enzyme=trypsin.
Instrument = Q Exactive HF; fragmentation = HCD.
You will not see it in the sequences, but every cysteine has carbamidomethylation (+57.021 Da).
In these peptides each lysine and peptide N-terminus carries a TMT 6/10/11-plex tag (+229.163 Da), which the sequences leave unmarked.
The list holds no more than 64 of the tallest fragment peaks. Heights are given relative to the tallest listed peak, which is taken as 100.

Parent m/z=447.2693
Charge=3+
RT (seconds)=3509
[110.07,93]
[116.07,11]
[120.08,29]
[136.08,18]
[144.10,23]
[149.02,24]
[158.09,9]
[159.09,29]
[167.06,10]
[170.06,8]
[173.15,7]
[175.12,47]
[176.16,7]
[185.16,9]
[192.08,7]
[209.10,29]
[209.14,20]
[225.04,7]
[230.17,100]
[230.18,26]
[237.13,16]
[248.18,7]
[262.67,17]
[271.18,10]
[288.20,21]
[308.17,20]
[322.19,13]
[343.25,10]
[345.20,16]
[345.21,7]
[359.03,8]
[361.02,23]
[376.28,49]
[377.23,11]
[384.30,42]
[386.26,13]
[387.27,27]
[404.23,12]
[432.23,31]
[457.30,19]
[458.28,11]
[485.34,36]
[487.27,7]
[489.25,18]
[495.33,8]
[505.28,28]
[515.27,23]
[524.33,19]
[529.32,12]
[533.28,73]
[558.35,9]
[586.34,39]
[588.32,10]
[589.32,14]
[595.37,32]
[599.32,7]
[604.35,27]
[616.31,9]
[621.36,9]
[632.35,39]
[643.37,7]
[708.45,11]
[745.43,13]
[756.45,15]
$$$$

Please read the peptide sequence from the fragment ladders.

The neutral mass of the precursor (m/z 447.2693, 3+) is 1338.786 Da.

The y ions, taken from the C-terminus, build up from water plus a proton (19.018):
y1 175.12: +156.10 = R
y2 288.20: +113.08 = L/I
y3 387.27: +99.07 = V
y4 524.33: +137.06 = H
y5 595.37: +71.04 = A
y6 708.45: +113.08 = L/I
From the last y ion up to MH+: 631.34 = a stretch that the mass alone does not identify

Reading from the N-terminal end, the b series starts at a proton (1.007):
b1 345.20: +344.19 = D with the terminal +229.16
b2 432.23: +87.03 = S
b3 533.28: +101.05 = T
b4 632.35: +99.07 = V
b5 745.43: +113.08 = L/I

Answer: the peptide is DSTVLAHVLR, with calculated mass 1338.782 Da. Caveat: nothing in these steps tells L from I.

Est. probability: 0.99
Fragment matches: 110.07 H immonium; 158.09 y1-NH3; 175.12 y1; 230.17 tag ion; 262.67 y4++; 271.18 y2-NH3; 288.20 y2; 308.17 int(AHV); 322.19 int(LAH); 345.20 b1; 387.27 y3; 404.23 a2; 432.23 b2; 505.28 a3; 515.27 b3-H2O; 524.33 y4; 533.28 b3; 595.37 y5; 604.35 a4; 632.35 b4; 708.45 y6; 745.43 b5